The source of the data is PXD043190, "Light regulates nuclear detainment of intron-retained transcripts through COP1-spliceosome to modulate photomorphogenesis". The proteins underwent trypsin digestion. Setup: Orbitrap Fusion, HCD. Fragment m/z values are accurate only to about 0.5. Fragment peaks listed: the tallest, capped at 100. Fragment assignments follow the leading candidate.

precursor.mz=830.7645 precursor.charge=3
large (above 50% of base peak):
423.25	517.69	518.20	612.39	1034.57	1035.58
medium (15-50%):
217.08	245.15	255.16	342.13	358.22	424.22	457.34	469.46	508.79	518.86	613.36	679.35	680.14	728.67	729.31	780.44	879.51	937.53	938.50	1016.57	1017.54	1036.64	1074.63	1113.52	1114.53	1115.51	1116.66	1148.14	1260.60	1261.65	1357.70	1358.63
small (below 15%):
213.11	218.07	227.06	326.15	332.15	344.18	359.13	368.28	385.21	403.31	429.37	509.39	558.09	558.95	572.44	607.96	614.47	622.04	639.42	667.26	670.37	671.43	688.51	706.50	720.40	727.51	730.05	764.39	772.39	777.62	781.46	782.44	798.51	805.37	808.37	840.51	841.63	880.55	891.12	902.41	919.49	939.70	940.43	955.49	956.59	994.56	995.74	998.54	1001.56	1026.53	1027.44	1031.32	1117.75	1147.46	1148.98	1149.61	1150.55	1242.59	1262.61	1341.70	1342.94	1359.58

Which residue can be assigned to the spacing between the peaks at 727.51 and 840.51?
Between the peaks lies a gap of 113.00, matching leucine or isoleucine (L/I), for which the residue mass is 113.08.

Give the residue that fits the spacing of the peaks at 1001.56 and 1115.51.
The observed gap, 113.95, agrees with the residue mass of asparagine (N), 114.04.

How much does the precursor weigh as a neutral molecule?
From (m/z − 1.00728) × 3 we get 2489.272 Da.

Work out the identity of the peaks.
255.16,y2
326.15,b3-H2O
344.18,b3
368.28,y3
403.31,b7++ or a4
469.46,y8++
612.39,y5
671.43,b12++
688.51,y12++
727.51,y6
777.62,b14++
805.37,b7
840.51,y7
902.41,b8
919.49,y8-H2O
937.53,y8
938.50,y8 isotope
1001.56,b9
1016.57,y9-H2O
1017.54,y9-H2O isotope
1034.57,y9
1035.58,y9 isotope
1115.51,b10
1116.66,b10 isotope
1149.61,y10
1150.55,y10 isotope
1341.70,b12

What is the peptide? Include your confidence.
VPFSAFRPVNPEDPPLDPFLVH (high)

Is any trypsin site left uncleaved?
None were missed.